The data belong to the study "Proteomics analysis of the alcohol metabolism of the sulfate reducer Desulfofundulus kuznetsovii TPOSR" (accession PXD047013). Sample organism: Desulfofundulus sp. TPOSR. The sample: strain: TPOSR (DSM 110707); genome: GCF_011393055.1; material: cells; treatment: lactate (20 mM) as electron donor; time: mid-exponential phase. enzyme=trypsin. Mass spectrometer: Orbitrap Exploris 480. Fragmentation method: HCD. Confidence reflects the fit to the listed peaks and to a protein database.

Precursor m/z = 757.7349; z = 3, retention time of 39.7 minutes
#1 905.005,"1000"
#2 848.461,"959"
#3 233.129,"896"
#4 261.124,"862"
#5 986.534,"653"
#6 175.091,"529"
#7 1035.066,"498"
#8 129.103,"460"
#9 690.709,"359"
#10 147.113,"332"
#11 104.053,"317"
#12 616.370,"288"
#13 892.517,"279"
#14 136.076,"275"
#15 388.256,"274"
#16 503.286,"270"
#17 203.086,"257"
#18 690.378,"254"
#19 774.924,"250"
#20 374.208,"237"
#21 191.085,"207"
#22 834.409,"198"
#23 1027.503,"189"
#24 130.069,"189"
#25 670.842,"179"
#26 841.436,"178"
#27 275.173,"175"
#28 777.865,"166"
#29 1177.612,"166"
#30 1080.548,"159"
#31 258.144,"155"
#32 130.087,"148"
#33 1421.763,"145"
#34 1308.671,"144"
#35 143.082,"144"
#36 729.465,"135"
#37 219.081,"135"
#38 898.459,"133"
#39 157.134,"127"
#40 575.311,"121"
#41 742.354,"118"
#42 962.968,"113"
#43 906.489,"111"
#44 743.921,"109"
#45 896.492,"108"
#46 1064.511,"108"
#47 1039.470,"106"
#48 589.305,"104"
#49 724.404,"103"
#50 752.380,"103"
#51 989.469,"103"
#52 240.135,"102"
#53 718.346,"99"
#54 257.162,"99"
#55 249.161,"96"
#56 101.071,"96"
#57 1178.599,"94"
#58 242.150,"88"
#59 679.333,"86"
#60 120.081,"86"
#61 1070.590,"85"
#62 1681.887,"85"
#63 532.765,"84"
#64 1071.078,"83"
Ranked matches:
- MAPYIFTDRNGIYIIDLQK (confidence 99%)
Calculated mass: 2270.1769 Da; Precursor error: +2.6 ppm; Cleavages seen: 13 of 18; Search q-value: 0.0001
Ion assignments:
101.071  imm. Q
104.053  imm. M
120.081  imm. F
129.103  y1-H2O
130.087  y1-NH3
136.076  imm. Y
147.113  y1
175.091  a2
203.086  b2
233.129  int(PY-CO)
242.150  int(LQ)
257.162  y2-H2O
258.144  y2-NH3
261.124  int(PY)
275.173  y2
374.208  int(PYI)
388.256  y3
503.286  y4
616.370  y5
690.378  y17+++
690.709  y17+++ 13C
724.404  y12++
774.924  y13++
848.461  y14++
892.517  y7
896.492  y15-NH3++
905.005  y15++
986.534  y16++
1035.066  y17++
1070.590  y18++